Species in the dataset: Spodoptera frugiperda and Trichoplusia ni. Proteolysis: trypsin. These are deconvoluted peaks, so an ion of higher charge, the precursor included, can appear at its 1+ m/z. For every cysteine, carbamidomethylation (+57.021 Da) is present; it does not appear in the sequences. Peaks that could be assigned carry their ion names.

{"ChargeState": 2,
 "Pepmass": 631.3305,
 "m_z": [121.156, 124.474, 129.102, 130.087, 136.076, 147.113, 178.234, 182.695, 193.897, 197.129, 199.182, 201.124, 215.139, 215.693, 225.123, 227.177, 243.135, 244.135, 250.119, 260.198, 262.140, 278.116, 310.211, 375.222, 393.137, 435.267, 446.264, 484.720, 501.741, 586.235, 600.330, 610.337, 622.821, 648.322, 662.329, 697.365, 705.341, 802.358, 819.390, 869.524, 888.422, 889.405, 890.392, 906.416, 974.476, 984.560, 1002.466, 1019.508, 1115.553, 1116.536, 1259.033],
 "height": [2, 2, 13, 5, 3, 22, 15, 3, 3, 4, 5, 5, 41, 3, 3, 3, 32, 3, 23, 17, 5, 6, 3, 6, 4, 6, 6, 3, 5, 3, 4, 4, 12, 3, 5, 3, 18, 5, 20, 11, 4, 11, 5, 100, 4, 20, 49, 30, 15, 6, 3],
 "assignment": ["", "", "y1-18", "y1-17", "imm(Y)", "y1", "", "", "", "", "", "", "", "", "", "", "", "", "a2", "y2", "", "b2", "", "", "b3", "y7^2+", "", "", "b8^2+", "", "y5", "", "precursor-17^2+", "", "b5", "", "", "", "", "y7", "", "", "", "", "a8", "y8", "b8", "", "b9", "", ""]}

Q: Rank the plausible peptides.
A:
1. NYDLRPNELK [confident]

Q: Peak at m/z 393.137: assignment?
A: Assignment for m/z 393.137: b3, i.e. the first 3 residues (NYD), charge 1+.

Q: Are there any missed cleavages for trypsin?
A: Zero missed sites.

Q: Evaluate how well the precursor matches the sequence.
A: The calculated m/z comes out at 631.3304, for an error of +0.2 ppm.

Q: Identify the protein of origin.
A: Uncharacterized protein LOC113502602 (LOC113502602, A0A7E5WIT2, Trichoplusia ni), residues 249 to 258.